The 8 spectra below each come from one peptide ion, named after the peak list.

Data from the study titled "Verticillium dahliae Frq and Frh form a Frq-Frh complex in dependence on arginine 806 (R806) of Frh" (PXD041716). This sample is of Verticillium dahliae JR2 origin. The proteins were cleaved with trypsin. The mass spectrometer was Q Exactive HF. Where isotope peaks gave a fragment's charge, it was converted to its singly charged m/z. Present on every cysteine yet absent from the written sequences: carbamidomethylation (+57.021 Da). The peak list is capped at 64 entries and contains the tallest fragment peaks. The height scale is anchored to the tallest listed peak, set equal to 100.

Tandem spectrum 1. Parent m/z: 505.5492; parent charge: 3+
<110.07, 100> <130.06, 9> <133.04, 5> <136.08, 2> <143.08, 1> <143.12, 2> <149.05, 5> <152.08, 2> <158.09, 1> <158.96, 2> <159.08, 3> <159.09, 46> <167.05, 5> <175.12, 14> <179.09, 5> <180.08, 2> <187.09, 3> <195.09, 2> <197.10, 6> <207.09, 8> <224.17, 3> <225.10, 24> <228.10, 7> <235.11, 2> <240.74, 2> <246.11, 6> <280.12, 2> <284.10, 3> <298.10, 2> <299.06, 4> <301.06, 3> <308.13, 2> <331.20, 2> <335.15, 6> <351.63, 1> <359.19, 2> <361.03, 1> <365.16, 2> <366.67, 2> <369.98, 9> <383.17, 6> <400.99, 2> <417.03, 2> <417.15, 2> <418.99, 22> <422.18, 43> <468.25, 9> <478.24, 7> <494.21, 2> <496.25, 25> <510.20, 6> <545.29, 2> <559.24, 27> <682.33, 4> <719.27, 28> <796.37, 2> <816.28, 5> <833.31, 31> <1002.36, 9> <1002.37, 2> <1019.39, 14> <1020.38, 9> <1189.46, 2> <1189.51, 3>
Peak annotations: immonium H = 110.07 | immonium C(cam) = 133.04 | y1-NH3 = 158.09 | internal TG = 159.08 | immonium W = 159.09 | y1 = 175.12 | a2 = 197.10 | b2-H2O = 207.09 | b2 = 225.10 | internal STG-H2O = 228.10 | internal STG = 246.11 | y4²⁺ = 280.12 | internal CH = 298.10 | b3-H2O = 308.13 | y2 = 335.15 | y5-NH3²⁺ = 351.63 | internal STGI = 359.19 | b4-H2O = 365.16 | b4 = 383.17 | y3 = 422.18 | a5 = 468.25 | b5-H2O = 478.24 | b5 = 496.25 | y7²⁺ = 510.20 | y4 = 559.24 | b6 = 682.33 | y5 = 719.27 | b7 = 796.37 | y6-NH3 = 816.28 | y6 = 833.31 | y7-NH3 = 1002.37 | y7 = 1019.39
Sequence: HSTGIWNCHSCR
Reliability: 0.99
Modified residues: only the fixed ones
Precursor error: -3.0 ppm
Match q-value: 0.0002

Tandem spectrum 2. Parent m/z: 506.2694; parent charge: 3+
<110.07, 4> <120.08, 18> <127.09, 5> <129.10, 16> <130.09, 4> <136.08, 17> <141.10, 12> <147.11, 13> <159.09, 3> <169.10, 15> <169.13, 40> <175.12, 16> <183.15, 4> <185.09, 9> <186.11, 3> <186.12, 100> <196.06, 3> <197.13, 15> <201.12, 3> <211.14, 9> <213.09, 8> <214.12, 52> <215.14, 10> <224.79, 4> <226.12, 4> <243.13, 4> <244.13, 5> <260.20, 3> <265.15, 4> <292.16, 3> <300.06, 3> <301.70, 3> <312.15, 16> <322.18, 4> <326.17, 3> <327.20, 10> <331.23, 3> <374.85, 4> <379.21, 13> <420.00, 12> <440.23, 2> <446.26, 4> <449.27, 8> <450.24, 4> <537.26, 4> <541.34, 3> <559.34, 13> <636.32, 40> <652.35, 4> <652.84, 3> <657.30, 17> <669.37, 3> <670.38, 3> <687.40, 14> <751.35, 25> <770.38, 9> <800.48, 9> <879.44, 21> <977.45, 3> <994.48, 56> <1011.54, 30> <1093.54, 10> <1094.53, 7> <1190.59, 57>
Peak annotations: immonium F = 120.08 | immonium W = 159.09 | internal PV-CO = 169.13 | y1 = 175.12 | internal IP-CO = 183.15 | a2 = 186.12 | internal PV = 197.13 | internal IP = 211.14 | b2 = 214.12 | internal DK = 244.13 | internal PVD = 312.15 | y2 = 322.18 | b3 = 327.20 | y6²⁺ = 440.23 | y3 = 450.24 | y4 = 636.32 | y10²⁺ = 652.35 | y5 = 751.35 | y6 = 879.44 | y7-NH3 = 977.45 | y7 = 994.48 | y8 = 1093.54 | y9 = 1190.59
Sequence: NVIPVDKDWQFR
Reliability: 0.99
Modified residues: none
Precursor error: +1.9 ppm
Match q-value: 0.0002

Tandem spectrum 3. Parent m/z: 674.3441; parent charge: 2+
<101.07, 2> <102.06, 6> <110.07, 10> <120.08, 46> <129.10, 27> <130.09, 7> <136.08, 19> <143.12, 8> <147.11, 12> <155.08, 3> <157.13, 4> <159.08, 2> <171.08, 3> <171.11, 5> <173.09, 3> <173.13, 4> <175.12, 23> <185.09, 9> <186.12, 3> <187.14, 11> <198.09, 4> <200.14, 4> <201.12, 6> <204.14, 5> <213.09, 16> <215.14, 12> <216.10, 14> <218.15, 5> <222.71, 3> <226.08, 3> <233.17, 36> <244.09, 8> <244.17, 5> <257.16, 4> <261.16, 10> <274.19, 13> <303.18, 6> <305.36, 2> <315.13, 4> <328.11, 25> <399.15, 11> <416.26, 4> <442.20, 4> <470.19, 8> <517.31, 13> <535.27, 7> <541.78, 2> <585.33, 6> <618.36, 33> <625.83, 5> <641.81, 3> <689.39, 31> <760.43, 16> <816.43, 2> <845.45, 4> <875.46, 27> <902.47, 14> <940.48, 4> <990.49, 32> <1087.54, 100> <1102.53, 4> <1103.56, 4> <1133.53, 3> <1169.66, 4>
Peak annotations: immonium F = 120.08 | internal AV-CO = 143.12 | internal AT-H2O = 155.08 | internal AV = 171.11 | internal AT = 173.09 | y1 = 175.12 | internal PD-CO = 185.09 | internal PD = 213.09 | a2 = 233.17 | y2-NH3 = 257.16 | b2 = 261.16 | y2 = 274.19 | internal PDD = 328.11 | internal PDDA = 399.15 | y4 = 416.26 | internal PDDAA = 470.19 | y5 = 517.31 | y11-H2O²⁺ = 535.27 | y6 = 618.36 | y7 = 689.39 | y8 = 760.43 | y9 = 875.46 | y10 = 990.49 | y11 = 1087.54
Sequence: FLPDDAATTAAVR
Reliability: 0.90
Modified residues: none
Precursor error: -7.0 ppm
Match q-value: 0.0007

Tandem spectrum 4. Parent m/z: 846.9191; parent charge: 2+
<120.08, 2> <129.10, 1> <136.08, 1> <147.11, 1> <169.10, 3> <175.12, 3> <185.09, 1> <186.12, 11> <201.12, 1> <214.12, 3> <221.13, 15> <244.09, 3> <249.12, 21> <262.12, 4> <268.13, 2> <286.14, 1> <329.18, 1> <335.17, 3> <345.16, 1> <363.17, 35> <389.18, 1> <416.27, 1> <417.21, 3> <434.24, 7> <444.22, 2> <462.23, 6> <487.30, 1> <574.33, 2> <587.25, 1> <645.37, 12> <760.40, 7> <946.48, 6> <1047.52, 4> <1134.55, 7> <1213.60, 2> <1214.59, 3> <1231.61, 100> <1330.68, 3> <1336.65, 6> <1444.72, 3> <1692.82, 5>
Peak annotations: immonium F = 120.08 | y1 = 175.12 | internal PS = 185.09 | internal NV-CO = 186.12 | internal NV = 214.12 | a2 = 221.13 | b2 = 249.12 | internal FN = 262.12 | internal PST-H2O = 268.13 | internal PST = 286.14 | a3 = 335.17 | b3-H2O = 345.16 | b3 = 363.17 | a4 = 434.24 | b4 = 462.23 | y4 = 487.30 | y5 = 574.33 | internal PSTWD = 587.25 | y6 = 645.37 | y7 = 760.40 | y8 = 946.48 | y9 = 1047.52 | y10 = 1134.55 | y11-H2O = 1213.60 | y11-NH3 = 1214.59 | y11 = 1231.61 | y12 = 1330.68 | y13 = 1444.72 | precursor = 1692.82
Sequence: TFNVPSTWDASAQLR
Reliability: 0.99
Modified residues: none
Precursor error: -1.8 ppm
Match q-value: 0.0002

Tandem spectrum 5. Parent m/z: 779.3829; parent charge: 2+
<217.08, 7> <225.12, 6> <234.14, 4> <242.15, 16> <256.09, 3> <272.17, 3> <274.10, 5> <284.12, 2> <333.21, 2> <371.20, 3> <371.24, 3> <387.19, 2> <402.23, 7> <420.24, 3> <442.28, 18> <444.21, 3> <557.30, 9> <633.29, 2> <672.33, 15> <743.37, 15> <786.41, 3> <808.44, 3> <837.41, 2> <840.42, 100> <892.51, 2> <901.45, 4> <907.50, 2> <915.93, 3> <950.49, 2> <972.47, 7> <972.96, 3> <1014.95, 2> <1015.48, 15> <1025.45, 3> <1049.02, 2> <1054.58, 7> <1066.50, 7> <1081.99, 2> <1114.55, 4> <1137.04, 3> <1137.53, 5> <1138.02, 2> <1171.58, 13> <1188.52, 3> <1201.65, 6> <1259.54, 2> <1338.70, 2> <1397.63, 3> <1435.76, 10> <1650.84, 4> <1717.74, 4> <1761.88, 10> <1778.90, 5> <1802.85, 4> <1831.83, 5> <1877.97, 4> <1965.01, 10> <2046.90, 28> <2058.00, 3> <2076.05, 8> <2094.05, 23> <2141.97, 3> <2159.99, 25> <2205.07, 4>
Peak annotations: b3-H2O = 256.09 | b3 = 274.10 | b4 = 387.19 | b5 = 444.21 | y6 = 786.41 | y7 = 901.45 | y8 = 1015.48 | y9 = 1114.55 | y10 = 1171.58
Sequence: ASDLGVNDTTYFVR
Reliability: 0.90
Modified residues: none
Precursor error: +2.7 ppm
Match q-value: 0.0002

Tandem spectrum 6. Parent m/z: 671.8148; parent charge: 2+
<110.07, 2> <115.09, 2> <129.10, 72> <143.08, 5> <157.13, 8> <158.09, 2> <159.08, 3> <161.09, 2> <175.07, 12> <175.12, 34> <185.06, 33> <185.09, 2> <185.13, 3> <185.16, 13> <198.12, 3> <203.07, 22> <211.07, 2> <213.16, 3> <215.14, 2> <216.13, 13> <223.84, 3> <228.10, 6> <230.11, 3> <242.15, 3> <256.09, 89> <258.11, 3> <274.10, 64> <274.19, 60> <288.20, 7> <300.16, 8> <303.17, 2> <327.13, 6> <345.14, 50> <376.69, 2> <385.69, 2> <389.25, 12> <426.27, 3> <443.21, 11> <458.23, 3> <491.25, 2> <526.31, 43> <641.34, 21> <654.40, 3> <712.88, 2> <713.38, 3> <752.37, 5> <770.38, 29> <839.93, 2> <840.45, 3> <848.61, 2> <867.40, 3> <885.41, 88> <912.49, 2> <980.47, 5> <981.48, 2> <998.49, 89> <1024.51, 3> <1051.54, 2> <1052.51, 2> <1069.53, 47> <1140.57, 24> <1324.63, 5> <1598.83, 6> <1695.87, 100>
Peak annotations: immonium H = 110.07 | internal AA-CO = 115.09 | internal AA = 143.08 | internal AL-CO = 157.13 | y1-NH3 = 158.09 | internal SA = 159.08 | a2 = 175.07 | y1 = 175.12 | b2-H2O = 185.06 | internal AL = 185.13 | b2 = 203.07 | internal TI = 215.14 | internal SAA = 230.11 | b3-H2O = 256.09 | b3 = 274.10 | y2 = 288.20 | b4-H2O = 327.13 | b4 = 345.14 | y6-H2O²⁺ = 376.69 | y6²⁺ = 385.69 | y3 = 389.25 | y7²⁺ = 443.21 | b5 = 458.23 | y4 = 526.31 | y5 = 641.34 | y6-H2O = 752.37 | y6 = 770.38 | y7-H2O = 867.40 | y7 = 885.41 | y8 = 998.49 | y9-NH3 = 1052.51 | y9 = 1069.53 | y10 = 1140.57
Sequence: DSAALDEDHTIR
Reliability: 0.99
Modified residues: none
Precursor error: -0.8 ppm
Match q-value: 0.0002

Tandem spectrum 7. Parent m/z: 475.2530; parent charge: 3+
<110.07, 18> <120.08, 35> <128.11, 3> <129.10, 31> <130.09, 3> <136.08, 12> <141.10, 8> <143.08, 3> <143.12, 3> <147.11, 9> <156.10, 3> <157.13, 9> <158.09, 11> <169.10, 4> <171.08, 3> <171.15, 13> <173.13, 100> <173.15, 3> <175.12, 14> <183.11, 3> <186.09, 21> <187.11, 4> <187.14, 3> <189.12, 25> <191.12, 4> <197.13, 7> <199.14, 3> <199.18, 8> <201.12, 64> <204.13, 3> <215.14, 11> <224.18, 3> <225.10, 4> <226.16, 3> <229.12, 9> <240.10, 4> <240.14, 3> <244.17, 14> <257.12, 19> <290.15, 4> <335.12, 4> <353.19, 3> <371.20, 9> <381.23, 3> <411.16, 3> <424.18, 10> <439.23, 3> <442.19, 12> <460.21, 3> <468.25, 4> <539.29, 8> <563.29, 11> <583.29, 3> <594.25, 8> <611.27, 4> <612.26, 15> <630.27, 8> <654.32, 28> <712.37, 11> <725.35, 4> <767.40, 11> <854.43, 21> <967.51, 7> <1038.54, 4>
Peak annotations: immonium H = 110.07 | y1-H2O = 129.10 | y1-NH3 = 130.09 | internal AA = 143.08 | y1 = 147.11 | internal NA-CO = 158.09 | a2 = 173.13 | b2-H2O = 183.11 | internal NA = 186.09 | y3²⁺ = 191.12 | b2 = 201.12 | internal SH = 225.10 | y2-H2O = 226.16 | internal LD = 229.12 | y2 = 244.17 | internal NAA = 257.12 | y3 = 381.23 | internal DASH = 411.16 | b5-H2O = 439.23 | y4 = 468.25 | y5 = 539.29 | y6 = 654.32 | y7 = 767.40 | y8 = 854.43 | y9 = 967.51
Sequence: SLNAALSLDASHPK
Reliability: 0.90
Modified residues: none
Precursor error: -6.7 ppm
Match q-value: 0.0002

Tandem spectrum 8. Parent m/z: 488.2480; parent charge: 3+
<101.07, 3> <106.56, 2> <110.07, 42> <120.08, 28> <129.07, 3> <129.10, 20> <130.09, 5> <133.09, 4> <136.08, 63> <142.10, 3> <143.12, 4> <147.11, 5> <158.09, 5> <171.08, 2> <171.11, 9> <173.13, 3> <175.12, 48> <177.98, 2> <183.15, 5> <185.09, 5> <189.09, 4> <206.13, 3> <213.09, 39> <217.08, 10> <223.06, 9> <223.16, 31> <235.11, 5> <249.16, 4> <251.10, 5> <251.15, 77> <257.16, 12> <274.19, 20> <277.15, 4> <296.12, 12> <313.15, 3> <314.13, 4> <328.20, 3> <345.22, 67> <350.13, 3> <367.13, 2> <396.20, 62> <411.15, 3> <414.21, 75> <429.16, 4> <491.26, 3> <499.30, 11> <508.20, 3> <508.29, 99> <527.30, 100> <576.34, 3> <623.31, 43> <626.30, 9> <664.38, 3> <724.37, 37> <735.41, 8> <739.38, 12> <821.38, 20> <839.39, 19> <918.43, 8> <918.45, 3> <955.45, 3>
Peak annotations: immonium H = 110.07 | immonium Y = 136.08 | internal AV-CO = 143.12 | y1-NH3 = 158.09 | internal AV = 171.11 | y1 = 175.12 | internal PD-CO = 185.09 | internal DT-CO = 189.09 | internal PD = 213.09 | internal DT = 217.08 | a2 = 223.16 | internal YA = 235.11 | internal LY-CO = 249.16 | b2 = 251.15 | y2-NH3 = 257.16 | y2 = 274.19 | internal LY = 277.15 | internal PDT-H2O = 296.12 | internal PDT = 314.13 | y3-NH3 = 328.20 | y3 = 345.22 | internal DYA = 350.13 | b3-H2O = 396.20 | b3 = 414.21 | internal PDTD = 429.16 | y4-NH3 = 491.26 | a4 = 499.30 | y4 = 508.29 | b4 = 527.30 | y5 = 623.31 | y6 = 724.37 | b6 = 739.38 | y7-H2O = 821.38 | y7 = 839.39 | y8-H2O = 918.43 | b8 = 955.45
Sequence: HLYLPDTDYAVR
Reliability: 0.99
Modified residues: none
Precursor error: -2.1 ppm
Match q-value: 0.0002